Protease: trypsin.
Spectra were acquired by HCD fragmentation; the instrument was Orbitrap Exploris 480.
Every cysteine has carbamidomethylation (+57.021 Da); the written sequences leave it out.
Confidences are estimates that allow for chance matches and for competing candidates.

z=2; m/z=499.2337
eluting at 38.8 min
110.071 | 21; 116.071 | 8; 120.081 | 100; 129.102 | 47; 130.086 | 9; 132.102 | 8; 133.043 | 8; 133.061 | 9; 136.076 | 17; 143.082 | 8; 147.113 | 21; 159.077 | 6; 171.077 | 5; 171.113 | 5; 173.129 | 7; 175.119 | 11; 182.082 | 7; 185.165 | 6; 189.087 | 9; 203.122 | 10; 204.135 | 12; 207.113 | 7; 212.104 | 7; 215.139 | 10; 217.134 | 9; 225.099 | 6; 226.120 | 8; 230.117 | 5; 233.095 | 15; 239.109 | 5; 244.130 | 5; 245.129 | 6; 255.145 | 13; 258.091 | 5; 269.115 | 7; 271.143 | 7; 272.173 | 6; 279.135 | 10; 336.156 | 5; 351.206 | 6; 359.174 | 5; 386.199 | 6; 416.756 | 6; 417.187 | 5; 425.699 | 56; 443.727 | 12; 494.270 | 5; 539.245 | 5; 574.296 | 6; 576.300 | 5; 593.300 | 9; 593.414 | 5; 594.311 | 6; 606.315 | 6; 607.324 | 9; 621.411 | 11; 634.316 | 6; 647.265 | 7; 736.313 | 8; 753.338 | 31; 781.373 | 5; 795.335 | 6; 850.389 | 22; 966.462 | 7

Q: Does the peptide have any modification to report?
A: No, none to report.

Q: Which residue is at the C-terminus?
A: Lysine (K)

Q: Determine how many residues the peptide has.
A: 8 amino acid residues.

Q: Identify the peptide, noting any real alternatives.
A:
  FPCNQFGK (0.99)

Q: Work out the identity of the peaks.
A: 120.081 [imm(F)], 129.102 [y1-H2O], 130.086 [y1-NH3], 133.043 [imm(C(cam))], 147.113 [y1], 204.135 [y2], 217.134 [a2], 245.129 [b2], 258.091 [internal PC], 351.206 [y3], 417.187 [y7-NH3²⁺], 425.699 [y7²⁺], 593.300 [y5], 647.265 [b5], 736.313 [y6-NH3], 753.338 [y6], 850.389 [y7]

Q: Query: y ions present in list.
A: y1, y2, y3, y5, y6 and y7.

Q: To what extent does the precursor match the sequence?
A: Theoretical m/z 499.2316; mass error +4.1 ppm.

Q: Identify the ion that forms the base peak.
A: Ion imm(F) is the peak at m/z 120.081: the immonium ion of phenylalanine.